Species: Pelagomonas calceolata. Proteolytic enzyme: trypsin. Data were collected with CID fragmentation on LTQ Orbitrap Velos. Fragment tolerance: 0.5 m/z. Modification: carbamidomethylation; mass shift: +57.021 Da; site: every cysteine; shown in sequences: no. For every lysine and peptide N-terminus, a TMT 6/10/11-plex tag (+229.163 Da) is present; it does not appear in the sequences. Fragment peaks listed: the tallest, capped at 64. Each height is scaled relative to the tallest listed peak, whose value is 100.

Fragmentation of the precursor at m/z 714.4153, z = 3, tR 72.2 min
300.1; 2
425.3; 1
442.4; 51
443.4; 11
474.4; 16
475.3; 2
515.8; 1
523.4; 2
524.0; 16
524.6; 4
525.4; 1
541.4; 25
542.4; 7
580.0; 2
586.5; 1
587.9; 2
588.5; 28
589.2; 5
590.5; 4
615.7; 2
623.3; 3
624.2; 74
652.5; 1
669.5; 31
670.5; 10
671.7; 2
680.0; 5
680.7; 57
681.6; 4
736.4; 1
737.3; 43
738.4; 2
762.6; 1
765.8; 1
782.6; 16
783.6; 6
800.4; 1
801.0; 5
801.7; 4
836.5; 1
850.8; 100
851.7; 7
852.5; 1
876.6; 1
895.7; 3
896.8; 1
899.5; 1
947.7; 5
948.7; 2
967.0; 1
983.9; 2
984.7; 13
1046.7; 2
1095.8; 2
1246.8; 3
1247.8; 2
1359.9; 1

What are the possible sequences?
1. NFVTANAVEAILQVPAVR, 99%

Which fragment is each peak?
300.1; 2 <unknown>
425.3; 1 <unknown>
442.4; 51 <y4>
443.4; 11 <y4 isotope>
474.4; 16 <b2-NH3 or b7^2+>
475.3; 2 <unknown>
515.8; 1 <unknown>
523.4; 2 <unknown>
524.0; 16 <b8^2+>
524.6; 4 <unknown>
525.4; 1 <unknown>
541.4; 25 <y5>
542.4; 7 <y5 isotope>
580.0; 2 <unknown>
586.5; 1 <unknown>
587.9; 2 <unknown>
588.5; 28 <b9^2+>
589.2; 5 <unknown>
590.5; 4 <b3>
615.7; 2 <unknown>
623.3; 3 <unknown>
624.2; 74 <b10^2+>
652.5; 1 <unknown>
669.5; 31 <y6>
670.5; 10 <y6 isotope>
671.7; 2 <unknown>
680.0; 5 <unknown>
680.7; 57 <b11^2+>
681.6; 4 <unknown>
736.4; 1 <unknown>
737.3; 43 <b12^2+>
738.4; 2 <unknown>
762.6; 1 <b5>
765.8; 1 <unknown>
782.6; 16 <y7>
783.6; 6 <y7 isotope>
800.4; 1 <unknown>
801.0; 5 <b13^2+>
801.7; 4 <unknown>
836.5; 1 <unknown>
850.8; 100 <b14^2+>
851.7; 7 <unknown>
852.5; 1 <unknown>
876.6; 1 <b6>
895.7; 3 <y8>
896.8; 1 <y8 isotope>
899.5; 1 <unknown>
947.7; 5 <b7>
948.7; 2 <b7 isotope>
967.0; 1 <unknown>
983.9; 2 <unknown>
984.7; 13 <unknown>
1046.7; 2 <b8>
1095.8; 2 <unknown>
1246.8; 3 <b10>
1247.8; 2 <unknown>
1359.9; 1 <b11>